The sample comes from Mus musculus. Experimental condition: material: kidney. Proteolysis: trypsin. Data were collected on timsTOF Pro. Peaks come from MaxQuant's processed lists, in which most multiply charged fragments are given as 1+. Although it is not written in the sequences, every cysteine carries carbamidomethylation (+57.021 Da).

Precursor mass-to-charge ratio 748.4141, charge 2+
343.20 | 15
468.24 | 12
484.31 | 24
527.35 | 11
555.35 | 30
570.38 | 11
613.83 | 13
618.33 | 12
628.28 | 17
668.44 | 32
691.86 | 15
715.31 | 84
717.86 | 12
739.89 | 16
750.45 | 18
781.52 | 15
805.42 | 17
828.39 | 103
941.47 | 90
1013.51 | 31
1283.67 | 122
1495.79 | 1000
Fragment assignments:
mz,ion
468.24,y4+
628.28,y5+
715.31,y6+
828.39,y7+
941.47,y8+
613.83,y10++
1283.67,y11+
691.86,y12++
484.31,b4+
555.35,b5+
668.44,b6+
781.52,b7+
527.35,a5+
739.89,p-NH3++
343.20,internal-GK[hydroxyisobutyryl]A
Likeliest peptide: LVGK[hydroxyisobutyryl]AIISCSFSK - strong, 90%
Elemental formula: C67H114N16O20S
Calculated mass: 1494.8116 Da
Explained intensity: 35%
Bonds covered: 9 of 12
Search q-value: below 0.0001
Observed mass: 1494.814 Da
Order taken from the database: S10-K13